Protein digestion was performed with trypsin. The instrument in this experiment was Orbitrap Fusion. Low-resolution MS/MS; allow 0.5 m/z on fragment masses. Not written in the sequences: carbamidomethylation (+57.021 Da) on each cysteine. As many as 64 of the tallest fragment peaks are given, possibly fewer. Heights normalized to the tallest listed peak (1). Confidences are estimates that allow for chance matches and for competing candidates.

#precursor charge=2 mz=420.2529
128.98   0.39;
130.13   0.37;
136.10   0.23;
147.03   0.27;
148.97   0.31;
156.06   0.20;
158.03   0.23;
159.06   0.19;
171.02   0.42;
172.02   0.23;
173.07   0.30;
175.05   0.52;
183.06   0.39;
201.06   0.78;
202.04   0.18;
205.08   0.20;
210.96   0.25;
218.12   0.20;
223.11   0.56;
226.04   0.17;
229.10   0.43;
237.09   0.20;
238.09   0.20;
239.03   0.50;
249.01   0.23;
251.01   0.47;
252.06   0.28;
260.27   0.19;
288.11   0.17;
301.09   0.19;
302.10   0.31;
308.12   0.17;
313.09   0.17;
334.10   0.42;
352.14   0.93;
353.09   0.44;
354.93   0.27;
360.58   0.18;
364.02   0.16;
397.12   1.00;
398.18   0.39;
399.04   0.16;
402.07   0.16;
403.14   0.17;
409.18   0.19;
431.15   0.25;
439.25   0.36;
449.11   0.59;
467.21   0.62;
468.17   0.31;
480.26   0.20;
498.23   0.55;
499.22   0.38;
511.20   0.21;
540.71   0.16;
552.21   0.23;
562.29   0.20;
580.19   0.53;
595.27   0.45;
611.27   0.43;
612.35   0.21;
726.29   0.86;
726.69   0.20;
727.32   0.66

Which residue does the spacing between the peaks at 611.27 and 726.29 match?
Gap 115.02: aspartate (D), residue mass 115.03.

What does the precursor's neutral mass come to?
838.491 Da, i.e. (m/z − 1.00728) × 2.

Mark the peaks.
  147.03 y1
  397.12 y3
  498.23 y4
  611.27 y5
  726.29 y6
  229.10 b2
  580.19 b5
  128.98 y1-H2O
  210.96 b2-H2O
  562.29 b5-H2O
  201.06 a2
  612.35 y5 iso1

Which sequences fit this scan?
LDLTHLK, probability 0.99

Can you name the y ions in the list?
y1, y3, y4, y5 and y6.